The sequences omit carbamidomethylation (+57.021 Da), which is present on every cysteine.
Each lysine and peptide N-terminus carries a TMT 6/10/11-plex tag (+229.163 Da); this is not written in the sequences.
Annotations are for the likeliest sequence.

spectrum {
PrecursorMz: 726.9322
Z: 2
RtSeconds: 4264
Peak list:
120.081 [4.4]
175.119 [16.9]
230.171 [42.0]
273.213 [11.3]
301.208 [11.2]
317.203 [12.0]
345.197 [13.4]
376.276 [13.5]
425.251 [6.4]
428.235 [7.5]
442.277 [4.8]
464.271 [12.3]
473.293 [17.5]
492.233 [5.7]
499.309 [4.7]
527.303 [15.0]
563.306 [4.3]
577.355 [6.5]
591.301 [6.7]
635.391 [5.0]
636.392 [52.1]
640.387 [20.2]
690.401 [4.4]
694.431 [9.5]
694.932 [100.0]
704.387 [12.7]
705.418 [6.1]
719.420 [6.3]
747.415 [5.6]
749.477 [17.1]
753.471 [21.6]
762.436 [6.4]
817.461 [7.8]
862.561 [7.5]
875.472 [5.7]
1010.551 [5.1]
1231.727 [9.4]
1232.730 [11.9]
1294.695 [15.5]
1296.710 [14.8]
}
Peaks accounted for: 376.276 [y1+ +K], 636.392 [y3+ +PY], 749.477 [y4+ +L], 862.561 [y5+ +I], 345.197 [b1+ +D], 492.233 [b2+ +M(+15.99)], 591.301 [b3+ +V], 704.387 [b4+ +I], 428.235 [b2-CH4SO+], 527.303 [b3-CH4SO+], 640.387 [b4-CH4SO+], 753.471 [b5-CH4SO+], 317.203 [a1+], 563.306 [a3+], 694.932 [precursor-CH4SO++], 230.171 [intact tag]
Putative peptide: DM(+15.99)VILPYK (near certain, 99%)
Mods: oxidation on M2; Molecular formula: C62[13C]8H115N11[15N]2O17S; Precursor error: +2.4 ppm; Share of listed intensity explained: 63%; Backbone bonds with an ion: 6 of 7; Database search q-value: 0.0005; Source protein: Glucose-6-phosphate isomerase (pgi, Q31LL0); Residues whose order the peaks leave open: P6-Y7

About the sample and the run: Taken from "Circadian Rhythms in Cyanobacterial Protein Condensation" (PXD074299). This one is from Synechococcus elongatus PCC 7942 = FACHB-805. Sample conditions: strain: PCC 7942; time: dusk; extract: insoluble pellet fraction. The peptides come from proteins digested with trypsin. Instrument: Orbitrap Fusion Lumos (fragmentation by HCD).